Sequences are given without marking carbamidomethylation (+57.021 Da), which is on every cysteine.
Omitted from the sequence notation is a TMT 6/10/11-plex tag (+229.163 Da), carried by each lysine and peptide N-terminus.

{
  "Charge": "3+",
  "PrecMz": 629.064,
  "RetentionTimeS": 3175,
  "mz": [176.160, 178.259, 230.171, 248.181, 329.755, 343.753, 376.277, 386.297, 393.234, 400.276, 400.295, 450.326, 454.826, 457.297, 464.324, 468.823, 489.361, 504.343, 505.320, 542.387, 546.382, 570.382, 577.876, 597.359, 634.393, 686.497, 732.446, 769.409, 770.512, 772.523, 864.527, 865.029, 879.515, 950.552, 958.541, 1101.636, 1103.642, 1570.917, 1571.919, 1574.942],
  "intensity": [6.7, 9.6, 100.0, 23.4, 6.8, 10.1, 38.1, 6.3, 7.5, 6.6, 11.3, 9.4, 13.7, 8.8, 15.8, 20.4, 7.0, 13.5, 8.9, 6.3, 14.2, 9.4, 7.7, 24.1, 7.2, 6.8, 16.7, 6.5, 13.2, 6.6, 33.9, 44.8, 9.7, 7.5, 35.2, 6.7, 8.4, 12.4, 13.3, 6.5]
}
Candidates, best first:
  GLGLKPENLEK | 0.99
Calculated monoisotopic mass: 1884.1653 Da
Bonds covered: 8 of 10
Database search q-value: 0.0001
Stretches of unproven order: G1-L2, P6-E7
Assignments: intact tag (230.17); y1+ (376.28); b2+ (400.28); b3+ (457.30); b5++ (464.32); y2+ (505.32); a4+ (542.39); b4+ (570.38); b8++ (634.39); y4+ (732.45); y6+ (958.54)

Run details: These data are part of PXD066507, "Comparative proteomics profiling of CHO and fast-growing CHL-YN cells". The sample was prepared from Cricetulus griseus. Recorded for this sample: tmt channels: CHO-K1-IgG cells, CHL-YN-IgG cells, lung tissue (triplicates); fraction: 24. The protein sample was treated with trypsin for digestion. Fragmentation: HCD; instrument: Orbitrap Fusion Lumos.